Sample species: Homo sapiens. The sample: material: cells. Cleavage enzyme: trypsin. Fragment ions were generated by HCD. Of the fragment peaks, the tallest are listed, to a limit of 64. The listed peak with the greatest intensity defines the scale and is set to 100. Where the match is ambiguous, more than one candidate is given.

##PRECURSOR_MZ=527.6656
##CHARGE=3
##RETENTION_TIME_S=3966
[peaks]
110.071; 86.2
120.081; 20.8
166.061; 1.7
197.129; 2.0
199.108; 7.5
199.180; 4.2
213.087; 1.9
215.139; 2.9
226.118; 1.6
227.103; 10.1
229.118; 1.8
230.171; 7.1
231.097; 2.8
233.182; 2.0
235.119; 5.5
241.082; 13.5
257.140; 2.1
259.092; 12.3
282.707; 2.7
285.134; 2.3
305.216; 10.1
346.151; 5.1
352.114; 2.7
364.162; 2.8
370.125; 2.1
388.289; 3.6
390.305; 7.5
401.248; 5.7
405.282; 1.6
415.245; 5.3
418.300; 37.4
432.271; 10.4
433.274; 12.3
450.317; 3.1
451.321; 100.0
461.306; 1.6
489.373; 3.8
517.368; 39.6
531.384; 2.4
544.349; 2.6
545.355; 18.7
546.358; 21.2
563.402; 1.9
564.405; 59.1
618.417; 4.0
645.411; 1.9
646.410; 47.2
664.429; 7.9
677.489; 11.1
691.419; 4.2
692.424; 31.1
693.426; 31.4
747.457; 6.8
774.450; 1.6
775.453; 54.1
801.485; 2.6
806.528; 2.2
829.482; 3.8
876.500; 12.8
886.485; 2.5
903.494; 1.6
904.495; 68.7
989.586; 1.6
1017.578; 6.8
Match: (tmtpro)-LVEEELLK(tmtpro) (0.99)
Modified residues: a TMTpro tag on the N-terminus and a TMTpro tag on K8 | Theoretical neutral mass: 1579.9682 Da | Share of listed intensity explained: 59% | Bond coverage: 7 of 7 | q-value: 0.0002 | Protein: HIRA-interacting protein 3 (HIRIP3, Q9BW71)
Fragment annotation:
m/z 451.321: y(1)
m/z 904.495: b(5)
m/z 564.405: y(2)
m/z 775.453: b(4)
m/z 646.410: b(3)
m/z 517.368: b(2)
m/z 418.300: b(1)
m/z 241.082: int(EE-H2O)
m/z 876.500: a(5)
m/z 259.092: int(EE)
m/z 677.489: y(3)
m/z 305.216: tag ion
m/z 390.305: a(1)
m/z 1017.578: b(6)
m/z 747.457: a(4)
m/z 618.417: a(3)
m/z 489.373: a(2)
m/z 231.097: int(EE-CO)
m/z 282.707: y(2)^2+
m/z 886.485: b(5)-H2O
m/z 806.528: y(4)
m/z 229.118: int(VE)
m/z 989.586: a(6)